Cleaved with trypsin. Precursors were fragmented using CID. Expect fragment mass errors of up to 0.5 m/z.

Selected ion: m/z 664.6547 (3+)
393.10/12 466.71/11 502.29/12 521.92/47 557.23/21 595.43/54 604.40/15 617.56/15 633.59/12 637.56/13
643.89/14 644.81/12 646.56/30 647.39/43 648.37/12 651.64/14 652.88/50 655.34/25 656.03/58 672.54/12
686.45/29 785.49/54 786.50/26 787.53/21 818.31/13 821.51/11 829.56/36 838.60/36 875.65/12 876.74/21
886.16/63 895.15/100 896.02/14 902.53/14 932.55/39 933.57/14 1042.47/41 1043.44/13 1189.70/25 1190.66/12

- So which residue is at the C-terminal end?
  Residue: lysine (K).

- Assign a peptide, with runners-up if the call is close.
  RDIATEVFGTDDPEEIGK (almost certain)

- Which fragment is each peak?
  y6 672.54, y8 902.53, y9^2+ 502.29, y11^2+ 604.40, b6 686.45, b7 785.49, b8 932.55, b15^2+ 838.60, b16^2+ 895.15, y6-NH3 655.34, b15-H2O^2+ 829.56, b16-H2O^2+ 886.16, b7 isotope 786.50, b8 isotope 933.57

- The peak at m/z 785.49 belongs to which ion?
  Ion: b7. m/z: 785.49. Corresponds to the first 7 residues (RDIATEV), charge 1+.